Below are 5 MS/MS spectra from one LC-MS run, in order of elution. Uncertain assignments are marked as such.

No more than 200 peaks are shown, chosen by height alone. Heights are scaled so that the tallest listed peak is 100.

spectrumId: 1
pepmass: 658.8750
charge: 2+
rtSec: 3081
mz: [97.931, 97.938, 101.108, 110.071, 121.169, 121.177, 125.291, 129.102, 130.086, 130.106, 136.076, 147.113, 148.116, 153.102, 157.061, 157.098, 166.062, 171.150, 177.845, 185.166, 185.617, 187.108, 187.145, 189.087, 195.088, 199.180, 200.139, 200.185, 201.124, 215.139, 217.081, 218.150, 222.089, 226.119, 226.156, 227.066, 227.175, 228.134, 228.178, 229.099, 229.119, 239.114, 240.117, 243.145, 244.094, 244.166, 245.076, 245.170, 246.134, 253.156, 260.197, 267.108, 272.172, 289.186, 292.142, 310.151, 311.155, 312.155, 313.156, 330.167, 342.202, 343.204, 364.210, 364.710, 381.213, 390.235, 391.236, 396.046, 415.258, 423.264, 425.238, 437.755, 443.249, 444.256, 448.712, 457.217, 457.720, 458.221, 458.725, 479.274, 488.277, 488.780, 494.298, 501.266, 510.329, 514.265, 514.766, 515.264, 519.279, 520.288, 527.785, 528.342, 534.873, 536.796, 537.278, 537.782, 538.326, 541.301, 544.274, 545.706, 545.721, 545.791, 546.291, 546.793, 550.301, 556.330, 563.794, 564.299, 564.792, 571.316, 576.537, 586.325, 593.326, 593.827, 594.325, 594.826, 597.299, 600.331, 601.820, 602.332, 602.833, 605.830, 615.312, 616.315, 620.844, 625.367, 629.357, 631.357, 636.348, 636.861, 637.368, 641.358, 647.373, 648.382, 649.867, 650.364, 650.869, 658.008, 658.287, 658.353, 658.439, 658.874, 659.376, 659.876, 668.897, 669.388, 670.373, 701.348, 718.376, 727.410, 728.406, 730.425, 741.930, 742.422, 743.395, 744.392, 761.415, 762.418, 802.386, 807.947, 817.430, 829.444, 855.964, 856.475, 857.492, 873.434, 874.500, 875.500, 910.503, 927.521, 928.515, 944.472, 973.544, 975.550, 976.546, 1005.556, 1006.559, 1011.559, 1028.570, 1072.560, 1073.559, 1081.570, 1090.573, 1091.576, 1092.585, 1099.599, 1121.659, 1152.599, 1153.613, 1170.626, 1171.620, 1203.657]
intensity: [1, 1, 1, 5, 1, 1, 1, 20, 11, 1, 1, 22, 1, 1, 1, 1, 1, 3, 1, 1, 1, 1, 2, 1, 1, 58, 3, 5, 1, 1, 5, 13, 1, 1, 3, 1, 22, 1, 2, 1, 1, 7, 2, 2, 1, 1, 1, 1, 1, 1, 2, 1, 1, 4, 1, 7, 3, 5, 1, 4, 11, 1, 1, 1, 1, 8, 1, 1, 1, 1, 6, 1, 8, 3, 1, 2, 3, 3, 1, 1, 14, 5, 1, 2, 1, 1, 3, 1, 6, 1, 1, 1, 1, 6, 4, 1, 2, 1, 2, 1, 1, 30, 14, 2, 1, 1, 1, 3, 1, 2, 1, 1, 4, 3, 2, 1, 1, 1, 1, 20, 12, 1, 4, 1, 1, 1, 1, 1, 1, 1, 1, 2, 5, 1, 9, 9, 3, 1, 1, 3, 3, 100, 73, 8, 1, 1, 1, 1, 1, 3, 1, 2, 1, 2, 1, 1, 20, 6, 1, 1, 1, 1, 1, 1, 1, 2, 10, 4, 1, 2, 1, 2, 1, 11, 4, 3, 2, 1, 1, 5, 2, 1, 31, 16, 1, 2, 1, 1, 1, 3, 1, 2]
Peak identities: 658.874 is parent^2+ | 659.376 is parent^2+ isotope | 199.180 is a2 | 1090.573 is y10 | 545.791 is y10^2+ | 147.113 is y1 | 227.175 is b2 | 129.102 is y1-H2O | 602.332 is y11^2+ | 761.415 is y7 | 1091.576 is y10 isotope | 546.291 is y10^2+ isotope | 488.277 is y9^2+ | 218.150 is y2 | 602.833 is y11^2+ isotope | 130.086 is y1-NH3 | 342.202 is b3 | 975.550 is y9 | 874.500 is y8 | 650.364 is parent-NH3^2+ | 649.867 is parent-H2O^2+ | 659.876 is parent^2+ 2nd isotope | 390.235 is y4 | 443.249 is b4 | 425.238 is b4-H2O | 519.279 is y5 | 762.418 is y7 isotope | 200.185 is a2 isotope | 488.780 is y9^2+ isotope | 647.373 is y6 | 312.155 is internal-LDT-H2O | 217.081 is internal-DT | 1072.560 is y10-H2O | 976.546 is y9 isotope | 330.167 is internal-LDT | 537.278 is y10-NH3^2+ | 289.186 is y3 | 593.326 is y11-H2O^2+ | 875.500 is y8 isotope | 200.139 is y2-H2O | 650.869 is parent-NH3^2+ isotope | 1170.626 is b11 | 593.827 is y11-H2O^2+ isotope | 444.256 is b4 isotope | 501.266 is y5-H2O | 1073.559 is y10-H2O isotope | 1203.657 is y11 | 187.145 is internal-TI-CO | 594.325 is y11-H2O^2+ 2nd isotope | 538.326 is b5-H2O | 243.145 is internal-NK | 228.178 is b2 isotope | 1099.599 is b10 | 546.793 is y10^2+ 2nd isotope | 927.521 is b8 | 537.782 is y10-NH3^2+ isotope | 343.204 is b3 isotope | 670.373 is b6 | 229.119 is internal-LD | 148.116 is y1 isotope | 1171.620 is b11 isotope | 313.156 is internal-LDT-H2O isotope | 130.106 is y1-H2O isotope | 189.087 is internal-DT-CO | 1092.585 is y10 2nd isotope | 629.357 is y6-H2O | 381.213 is y7^2+ | 744.392 is y7-NH3 | 391.236 is y4 isotope | 556.330 is b5 | 479.274 is y9-H2O^2+ | 528.342 is a5 | 201.124 is y2-NH3 | 415.258 is a4 | 437.755 is y8^2+ | 1028.570 is b9 | 550.301 is b10^2+ | 594.826 is y11-H2O^2+ 3rd isotope | 215.139 is internal-TI | 648.382 is y6 isotope | 101.108 is K immonium | 541.301 is b10-H2O^2+ | 228.134 is internal-IN
Peptide call: LLDTINKETAAK
Confidence in the match: 0.75
Neutral mass: 1315.735 Da

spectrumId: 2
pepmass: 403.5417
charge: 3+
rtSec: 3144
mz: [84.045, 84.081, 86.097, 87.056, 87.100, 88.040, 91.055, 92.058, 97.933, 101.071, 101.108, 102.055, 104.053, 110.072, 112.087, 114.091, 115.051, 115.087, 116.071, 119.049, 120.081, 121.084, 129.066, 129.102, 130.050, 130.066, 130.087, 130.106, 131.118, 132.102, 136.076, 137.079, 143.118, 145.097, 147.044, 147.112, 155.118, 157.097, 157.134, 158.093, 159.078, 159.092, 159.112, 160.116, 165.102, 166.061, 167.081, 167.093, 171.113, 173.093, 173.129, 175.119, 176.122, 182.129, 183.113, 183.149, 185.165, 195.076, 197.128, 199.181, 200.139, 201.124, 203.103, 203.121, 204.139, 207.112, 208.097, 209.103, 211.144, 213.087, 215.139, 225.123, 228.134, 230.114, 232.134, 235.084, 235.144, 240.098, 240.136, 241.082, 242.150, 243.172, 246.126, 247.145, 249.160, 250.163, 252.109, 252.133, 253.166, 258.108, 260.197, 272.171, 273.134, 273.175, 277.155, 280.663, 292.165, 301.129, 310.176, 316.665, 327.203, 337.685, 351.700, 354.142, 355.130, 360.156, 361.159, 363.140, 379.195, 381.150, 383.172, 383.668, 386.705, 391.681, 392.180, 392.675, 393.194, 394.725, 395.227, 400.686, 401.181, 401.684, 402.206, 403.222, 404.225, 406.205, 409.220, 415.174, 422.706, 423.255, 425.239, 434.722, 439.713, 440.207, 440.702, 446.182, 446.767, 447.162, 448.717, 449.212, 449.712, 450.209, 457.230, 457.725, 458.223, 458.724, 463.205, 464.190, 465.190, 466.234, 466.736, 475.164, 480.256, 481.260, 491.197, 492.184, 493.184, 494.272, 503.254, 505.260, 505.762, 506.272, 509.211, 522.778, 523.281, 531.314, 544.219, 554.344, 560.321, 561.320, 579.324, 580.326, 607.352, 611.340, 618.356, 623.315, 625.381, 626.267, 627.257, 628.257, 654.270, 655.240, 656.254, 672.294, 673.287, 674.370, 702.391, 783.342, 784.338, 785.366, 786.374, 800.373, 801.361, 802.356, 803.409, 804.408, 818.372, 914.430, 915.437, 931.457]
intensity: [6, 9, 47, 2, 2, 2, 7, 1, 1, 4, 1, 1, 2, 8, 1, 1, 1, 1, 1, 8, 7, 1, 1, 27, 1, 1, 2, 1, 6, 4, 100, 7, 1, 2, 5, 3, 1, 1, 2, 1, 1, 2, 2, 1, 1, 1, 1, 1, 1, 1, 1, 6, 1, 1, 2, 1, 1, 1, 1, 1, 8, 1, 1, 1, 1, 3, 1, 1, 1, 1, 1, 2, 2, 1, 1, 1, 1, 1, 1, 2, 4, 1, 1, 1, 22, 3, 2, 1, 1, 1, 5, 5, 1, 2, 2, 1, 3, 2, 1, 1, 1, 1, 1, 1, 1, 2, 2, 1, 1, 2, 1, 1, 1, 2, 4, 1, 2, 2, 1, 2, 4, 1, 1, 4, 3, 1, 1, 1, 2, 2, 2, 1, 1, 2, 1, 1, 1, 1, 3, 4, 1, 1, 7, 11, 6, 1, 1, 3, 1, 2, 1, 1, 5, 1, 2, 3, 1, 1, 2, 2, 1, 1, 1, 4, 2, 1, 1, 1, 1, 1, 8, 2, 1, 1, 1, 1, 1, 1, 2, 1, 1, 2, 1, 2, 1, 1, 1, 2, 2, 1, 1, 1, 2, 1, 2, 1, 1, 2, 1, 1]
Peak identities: 136.076 is Y immonium | 86.097 is L/I immonium | 249.160 is a2 | 457.725 is y7-NH3^2+ | 84.081 is K-NH3 immonium | 110.072 is H immonium | 137.079 is Y immonium isotope | 457.230 is y7-H2O^2+ | 458.223 is y7-NH3^2+ isotope | 84.045 is E-H2O immonium | 260.197 is y2 | 132.102 is y1 | 101.071 is Q immonium | 242.150 is internal-LQ | 522.778 is y8^2+ | 292.165 is internal-YK | 250.163 is a2 isotope | 466.234 is y7^2+ | 803.409 is y6 | 87.100 is L/I immonium isotope | 301.129 is internal-HY | 381.150 is internal-ENH | 914.430 is y7-NH3 | 523.281 is y8^2+ isotope | 252.109 is internal-NH | 87.056 is N immonium | 277.155 is b2 | 423.255 is y3 | 393.194 is y6-H2O^2+ | 544.219 is internal-ENHY | 804.408 is y6 isotope | 102.055 is E immonium | 466.736 is y7^2+ isotope | 931.457 is y7 | 415.174 is internal-NHY | 674.370 is y5 | 785.366 is b6 | 786.374 is b6 isotope | 560.321 is y4 | 243.172 is y2-NH3 | 258.108 is internal-QE | 458.724 is y7-NH3^2+ 2nd isotope | 363.140 is internal-ENH-H2O | 337.685 is y5^2+ | 230.114 is internal-QE-CO | 280.663 is y4^2+ | 101.108 is K immonium | 509.211 is internal-QENH | 240.098 is internal-QE-H2O | 561.320 is y4 isotope | 915.437 is y7-NH3 isotope | 273.134 is internal-HY-CO | 114.091 is y1-H2O
Peptide call: YLQENHYKL selected as M+1
Confidence in the match: 0.98
Theoretical neutral mass: 1206.6033 Da
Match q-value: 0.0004
Source protein: GTP:AMP phosphotransferase, mitochondrial (NEMVEDRAFT_v1g184404, A7S170)
Neutral mass: 1207.603 Da (M+1 peak)

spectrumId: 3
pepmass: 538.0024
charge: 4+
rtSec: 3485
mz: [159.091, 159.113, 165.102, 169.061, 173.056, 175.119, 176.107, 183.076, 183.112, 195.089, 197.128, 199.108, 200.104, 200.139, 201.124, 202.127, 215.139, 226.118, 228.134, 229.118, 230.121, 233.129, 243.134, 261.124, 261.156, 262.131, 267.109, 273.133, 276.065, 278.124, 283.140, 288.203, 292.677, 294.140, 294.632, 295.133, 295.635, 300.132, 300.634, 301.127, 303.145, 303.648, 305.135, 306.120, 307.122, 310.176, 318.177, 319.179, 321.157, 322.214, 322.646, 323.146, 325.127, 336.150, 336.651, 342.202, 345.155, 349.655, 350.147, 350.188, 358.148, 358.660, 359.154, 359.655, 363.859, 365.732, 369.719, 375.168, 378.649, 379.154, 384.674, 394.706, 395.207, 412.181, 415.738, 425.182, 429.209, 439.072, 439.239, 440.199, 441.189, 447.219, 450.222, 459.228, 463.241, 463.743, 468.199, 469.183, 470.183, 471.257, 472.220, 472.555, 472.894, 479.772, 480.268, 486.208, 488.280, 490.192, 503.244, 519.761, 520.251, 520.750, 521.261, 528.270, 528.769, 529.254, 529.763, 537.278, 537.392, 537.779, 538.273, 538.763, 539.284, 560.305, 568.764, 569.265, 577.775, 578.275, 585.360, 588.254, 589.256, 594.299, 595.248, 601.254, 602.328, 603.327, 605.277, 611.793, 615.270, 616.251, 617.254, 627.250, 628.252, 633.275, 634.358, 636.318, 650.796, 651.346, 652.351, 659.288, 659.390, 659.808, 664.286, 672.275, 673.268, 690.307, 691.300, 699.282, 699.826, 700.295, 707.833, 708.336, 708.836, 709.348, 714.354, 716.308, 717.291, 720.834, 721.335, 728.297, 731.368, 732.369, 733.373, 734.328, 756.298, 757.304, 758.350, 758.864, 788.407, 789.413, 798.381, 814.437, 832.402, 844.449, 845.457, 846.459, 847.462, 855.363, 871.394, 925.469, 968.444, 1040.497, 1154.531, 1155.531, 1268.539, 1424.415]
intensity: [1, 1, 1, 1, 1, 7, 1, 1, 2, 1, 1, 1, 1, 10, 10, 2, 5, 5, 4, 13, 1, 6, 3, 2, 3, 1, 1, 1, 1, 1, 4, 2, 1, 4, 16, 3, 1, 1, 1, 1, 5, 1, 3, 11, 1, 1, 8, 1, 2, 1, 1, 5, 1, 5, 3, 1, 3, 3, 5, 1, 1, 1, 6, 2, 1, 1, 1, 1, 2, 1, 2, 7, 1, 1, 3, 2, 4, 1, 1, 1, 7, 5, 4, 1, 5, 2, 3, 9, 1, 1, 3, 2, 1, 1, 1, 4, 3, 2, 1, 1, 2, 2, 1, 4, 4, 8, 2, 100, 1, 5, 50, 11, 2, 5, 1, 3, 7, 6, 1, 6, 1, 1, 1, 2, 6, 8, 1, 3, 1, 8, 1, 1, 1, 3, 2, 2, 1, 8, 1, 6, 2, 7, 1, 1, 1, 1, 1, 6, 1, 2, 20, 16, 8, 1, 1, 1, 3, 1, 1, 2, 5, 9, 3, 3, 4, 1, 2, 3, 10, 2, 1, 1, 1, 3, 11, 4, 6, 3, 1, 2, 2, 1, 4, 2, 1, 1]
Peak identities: 707.833 is y12^2+ | 708.336 is y12^2+ isotope | 306.120 is b3-NH3 | 788.407 is y7 | 469.183 is b4-NH3 | 616.251 is b5-NH3 | 318.177 is y3 | 708.836 is y12^2+ 2nd isotope | 394.706 is y7^2+ | 577.775 is y10^2+ | 359.154 is b6-NH3^2+ | 578.275 is y10^2+ isotope | 447.219 is y4 | 560.305 is y5 | 463.241 is y8^2+ | 323.146 is b3 | 1154.531 is y10 | 756.298 is internal-PYNDHE | 486.208 is b4 | 429.209 is y4-H2O | 261.156 is y2 | 633.275 is b5 | 569.265 is y10-NH3^2+ | 734.328 is b6 | 305.135 is b3-H2O | 468.199 is b4-H2O | 472.220 is y12^3+ | 717.291 is b6-NH3 | 925.469 is y8 | 359.655 is b6-NH3^2+ isotope | 1155.531 is y10 isotope | 463.743 is y8^2+ isotope | 758.350 is y13^2+ | 490.192 is internal-PYND | 472.555 is y12^3+ isotope | 789.413 is y7 isotope | 358.660 is b6-H2O^2+ | 395.207 is y7^2+ isotope | 472.894 is y12^3+ 2nd isotope | 627.250 is internal-PYNDH | 605.277 is a5 | 307.122 is b3-NH3 isotope | 716.308 is b6-H2O | 1040.497 is y9 | 615.270 is b5-H2O | 470.183 is b4-NH3 isotope | 672.275 is b11-NH3^2+ | 650.796 is y11-NH3^2+ | 617.254 is b5-NH3 isotope | 375.168 is internal-PYN | 342.202 is internal-EVL | 628.252 is internal-PYNDH isotope | 757.304 is internal-PYNDHE isotope | 319.179 is y3 isotope | 568.764 is y10-H2O^2+ | 169.061 is b2-NH3 | 358.148 is internal-GHY
Peptide call: QGHYFTPYNDHEVLEGNK selected as M+1
Confidence in the match: 0.99
Theoretical neutral mass: 2146.9708 Da
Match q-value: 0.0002
Source protein: Uncharacterized protein (NEMVEDRAFT_v1g247592, A7SV43)
Neutral mass: 2147.980 Da (M+1 peak)

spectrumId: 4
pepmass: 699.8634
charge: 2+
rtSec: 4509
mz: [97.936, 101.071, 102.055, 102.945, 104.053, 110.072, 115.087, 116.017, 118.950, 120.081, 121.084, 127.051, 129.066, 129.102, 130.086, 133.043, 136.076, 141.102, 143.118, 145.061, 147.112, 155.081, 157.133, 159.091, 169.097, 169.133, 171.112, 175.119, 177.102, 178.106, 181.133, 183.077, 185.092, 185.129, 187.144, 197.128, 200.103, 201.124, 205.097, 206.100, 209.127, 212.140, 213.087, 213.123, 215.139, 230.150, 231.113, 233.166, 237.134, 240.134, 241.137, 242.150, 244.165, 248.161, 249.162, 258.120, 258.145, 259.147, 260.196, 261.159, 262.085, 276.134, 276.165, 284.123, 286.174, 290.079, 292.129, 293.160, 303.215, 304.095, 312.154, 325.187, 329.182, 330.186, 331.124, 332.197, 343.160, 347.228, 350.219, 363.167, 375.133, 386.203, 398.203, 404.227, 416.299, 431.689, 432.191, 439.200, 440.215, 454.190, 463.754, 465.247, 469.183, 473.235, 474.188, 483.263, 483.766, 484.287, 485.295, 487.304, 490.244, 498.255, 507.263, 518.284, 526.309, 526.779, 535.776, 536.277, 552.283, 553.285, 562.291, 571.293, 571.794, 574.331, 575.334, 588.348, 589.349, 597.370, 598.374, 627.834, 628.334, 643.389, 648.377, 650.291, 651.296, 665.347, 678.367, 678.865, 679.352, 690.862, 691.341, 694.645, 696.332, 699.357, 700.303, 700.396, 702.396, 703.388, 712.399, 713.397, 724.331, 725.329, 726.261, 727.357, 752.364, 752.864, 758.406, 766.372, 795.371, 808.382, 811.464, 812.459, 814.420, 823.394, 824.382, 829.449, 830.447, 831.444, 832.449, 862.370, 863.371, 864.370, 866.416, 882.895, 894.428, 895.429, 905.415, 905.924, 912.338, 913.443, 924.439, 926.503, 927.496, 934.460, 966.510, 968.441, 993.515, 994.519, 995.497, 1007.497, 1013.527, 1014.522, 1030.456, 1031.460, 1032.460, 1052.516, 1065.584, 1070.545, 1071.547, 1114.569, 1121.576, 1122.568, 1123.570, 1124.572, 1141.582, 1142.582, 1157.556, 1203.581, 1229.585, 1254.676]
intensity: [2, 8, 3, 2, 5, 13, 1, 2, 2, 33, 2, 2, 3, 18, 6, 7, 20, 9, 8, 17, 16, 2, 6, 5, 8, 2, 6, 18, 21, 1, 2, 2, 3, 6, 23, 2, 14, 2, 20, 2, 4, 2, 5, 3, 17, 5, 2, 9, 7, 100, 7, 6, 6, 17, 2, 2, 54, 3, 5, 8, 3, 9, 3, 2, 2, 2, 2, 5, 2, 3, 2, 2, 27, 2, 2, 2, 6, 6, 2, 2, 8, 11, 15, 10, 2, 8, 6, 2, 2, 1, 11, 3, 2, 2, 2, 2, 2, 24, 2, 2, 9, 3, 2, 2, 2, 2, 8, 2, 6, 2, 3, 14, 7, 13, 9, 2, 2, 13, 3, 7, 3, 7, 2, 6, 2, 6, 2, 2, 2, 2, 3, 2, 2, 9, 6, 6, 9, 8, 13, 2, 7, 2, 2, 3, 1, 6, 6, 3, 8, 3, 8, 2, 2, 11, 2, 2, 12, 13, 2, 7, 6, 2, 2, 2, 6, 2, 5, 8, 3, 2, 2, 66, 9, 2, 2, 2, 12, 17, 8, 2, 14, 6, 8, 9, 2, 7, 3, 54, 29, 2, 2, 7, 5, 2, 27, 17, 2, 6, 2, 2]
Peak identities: 240.134 is b2-H2O | 926.503 is y8 | 1070.545 is y10 | 258.145 is b2 | 1071.547 is y10 isotope | 1141.582 is y11 | 329.182 is b3 | 484.287 is y4 | 129.102 is y1-H2O | 1142.582 is y11 isotope | 248.161 is y2 | 145.061 is b1 | 147.112 is y1 | 571.293 is y11^2+ | 1013.527 is y9 | 712.399 is y6 | 110.072 is H immonium | 597.370 is y5 | 463.754 is y8^2+ | 386.203 is b4 | 101.071 is internal-AG-CO | 811.464 is y7 | 535.776 is y10^2+ | 237.134 is internal-HV | 571.794 is y11^2+ isotope | 241.137 is b2-H2O isotope | 627.834 is y12^2+ | 130.086 is y1-NH3 | 347.228 is y3 | 185.129 is internal-LA | 242.150 is internal-LAG | 1014.522 is y9 isotope | 157.133 is internal-LA-CO | 230.150 is a2 | 129.066 is internal-AG | 628.334 is y12^2+ isotope | 465.247 is internal-VDIH | 598.374 is y5 isotope | 562.291 is y11-H2O^2+ | 259.147 is b2 isotope | 498.255 is y9-H2O^2+ | 507.263 is y9^2+ | 201.124 is internal-VT | 485.295 is y4 isotope | 1254.676 is y12 | 249.162 is y2 isotope | 713.397 is y6 isotope | 690.862 is parent-H2O^2+ | 473.235 is b5 | 350.219 is internal-IHV | 331.124 is internal-AGSD | 536.277 is y10^2+ isotope | 330.186 is b3 isotope
Peptide call: (carb)-TLAGSDVDIHVTK
Confidence in the match: 0.90
Theoretical neutral mass: 1397.7151 Da
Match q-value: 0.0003
Source protein: FAS1 domain-containing protein (NEMVEDRAFT_v1g170371, A7SGF7)
Neutral mass: 1397.712 Da

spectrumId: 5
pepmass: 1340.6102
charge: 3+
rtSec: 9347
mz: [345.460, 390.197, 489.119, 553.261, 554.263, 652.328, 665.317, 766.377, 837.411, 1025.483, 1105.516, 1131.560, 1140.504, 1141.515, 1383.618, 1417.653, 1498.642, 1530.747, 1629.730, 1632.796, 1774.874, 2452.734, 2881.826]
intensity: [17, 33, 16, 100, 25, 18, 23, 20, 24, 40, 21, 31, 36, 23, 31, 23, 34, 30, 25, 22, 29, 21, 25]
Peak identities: 553.261 is y4 | 1025.483 is y9 | 1140.504 is y10 | 1498.642 is y13 | 390.197 is y3 | 1383.618 is y12 | 1530.747 is b14 | 554.263 is y4 isotope | 837.411 is y7 | 1417.653 is b13 | 1141.515 is y10 isotope | 665.317 is b12-NH3^2+ | 766.377 is y6 | 652.328 is y5
Peptide call: LSTEAERETISEALTAASDWLDEDGWDSTANVYNEK selected as M+3
Confidence in the match: 0.90
Theoretical neutral mass: 4015.8083 Da
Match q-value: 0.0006
Source protein: Hypoxia up-regulated protein 1 (NEMVEDRAFT_v1g172038, A7SM46)
Neutral mass: 4018.809 Da (M+3 peak)

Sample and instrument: The sample under study is from Nematostella vectensis. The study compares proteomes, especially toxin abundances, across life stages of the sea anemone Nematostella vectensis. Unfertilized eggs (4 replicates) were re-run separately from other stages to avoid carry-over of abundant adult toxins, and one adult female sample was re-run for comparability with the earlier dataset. Enzyme: trypsin. These are HCD spectra acquired on Q Exactive.